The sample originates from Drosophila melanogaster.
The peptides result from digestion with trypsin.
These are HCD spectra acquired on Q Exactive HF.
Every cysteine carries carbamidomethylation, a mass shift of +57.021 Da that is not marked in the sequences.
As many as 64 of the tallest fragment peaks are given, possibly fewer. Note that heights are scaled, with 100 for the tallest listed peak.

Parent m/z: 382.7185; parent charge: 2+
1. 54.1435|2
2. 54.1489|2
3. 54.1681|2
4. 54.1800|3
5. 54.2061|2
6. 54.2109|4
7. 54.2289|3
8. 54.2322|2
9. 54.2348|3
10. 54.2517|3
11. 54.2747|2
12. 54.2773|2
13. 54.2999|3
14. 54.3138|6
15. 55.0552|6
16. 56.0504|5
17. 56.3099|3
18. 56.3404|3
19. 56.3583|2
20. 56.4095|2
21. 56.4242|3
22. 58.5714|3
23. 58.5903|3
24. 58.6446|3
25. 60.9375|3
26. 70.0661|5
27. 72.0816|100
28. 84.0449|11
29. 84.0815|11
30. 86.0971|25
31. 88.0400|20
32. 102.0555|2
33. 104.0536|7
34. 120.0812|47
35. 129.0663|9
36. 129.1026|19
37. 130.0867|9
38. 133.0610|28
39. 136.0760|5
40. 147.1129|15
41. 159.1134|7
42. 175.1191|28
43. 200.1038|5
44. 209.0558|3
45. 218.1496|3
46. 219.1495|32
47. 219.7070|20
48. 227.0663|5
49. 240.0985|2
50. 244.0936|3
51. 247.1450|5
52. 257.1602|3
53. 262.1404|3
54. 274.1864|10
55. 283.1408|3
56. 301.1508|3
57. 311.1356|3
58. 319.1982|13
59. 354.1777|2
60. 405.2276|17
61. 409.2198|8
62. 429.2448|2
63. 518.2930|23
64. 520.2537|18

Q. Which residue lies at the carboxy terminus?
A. Lysine [K].

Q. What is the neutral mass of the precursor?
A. Mass (neutral) 763.422 Da, computed as (m/z − 1.00728) × 2.

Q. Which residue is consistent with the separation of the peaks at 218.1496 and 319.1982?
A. The match is threonine (T): gap 101.0486, residue mass 101.0477.

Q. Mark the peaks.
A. 147.1129 -> y1 +K; 218.1496 -> y2 +A; 319.1982 -> y3 +T; 518.2930 -> y5 +AQ; 247.1450 -> b2 +VF; 129.1026 -> y1-18; 130.0867 -> y1-17; 429.2448 -> y4-18; 219.1495 -> a2; 200.1038 -> int AQ; 283.1408 -> int AQT-18; 301.1508 -> int AQT; 72.0816 -> immonium V; 84.0449 -> immonium Q-17; 84.0815 -> immonium K-17; 120.0812 -> immonium F

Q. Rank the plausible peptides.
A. VFAQTAK
Probability correct: 95%